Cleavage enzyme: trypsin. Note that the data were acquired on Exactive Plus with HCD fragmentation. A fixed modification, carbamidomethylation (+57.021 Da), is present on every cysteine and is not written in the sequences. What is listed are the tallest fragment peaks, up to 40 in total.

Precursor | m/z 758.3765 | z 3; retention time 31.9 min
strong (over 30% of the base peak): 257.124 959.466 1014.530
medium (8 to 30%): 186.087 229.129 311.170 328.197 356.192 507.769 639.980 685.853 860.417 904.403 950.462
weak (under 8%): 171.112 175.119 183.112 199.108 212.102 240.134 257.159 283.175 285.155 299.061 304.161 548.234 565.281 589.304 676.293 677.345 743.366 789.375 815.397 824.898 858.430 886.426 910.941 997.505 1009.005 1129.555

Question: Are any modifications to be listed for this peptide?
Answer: None.

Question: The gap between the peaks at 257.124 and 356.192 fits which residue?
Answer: Delta = 99.068; match: valine (V) (residue mass 99.068).

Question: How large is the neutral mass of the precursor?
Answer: 2272.108 Da, which is the difference m/z − 1.00728 multiplied by 3.

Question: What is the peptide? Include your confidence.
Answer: AGGAVPTAYDQIDKAPEERER
Confidence: near certain, 99%

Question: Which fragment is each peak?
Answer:
959.47: y16²⁺
257.12: b4
1014.53: y8
229.13: a4
328.20: a5
186.09: b3
507.77: y8²⁺
685.85: y11²⁺
356.19: b5
950.46: y16-H2O²⁺
860.42: y14²⁺
285.16: internal-GGAV
910.94: y15²⁺
175.12: y1
824.90: y13²⁺
548.23: internal-PTAYD
1009.01: y17²⁺
565.28: y9²⁺
1129.56: y9
677.35: y11-NH3²⁺
743.37: y12²⁺
171.11: internal-AV
589.30: y4
815.40: y6
676.29: internal-PTAYDQ
304.16: y2
997.51: y8-NH3
199.11: internal-PT

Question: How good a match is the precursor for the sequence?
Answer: With a calculated m/z of 758.3767, the error comes to -0.3 ppm.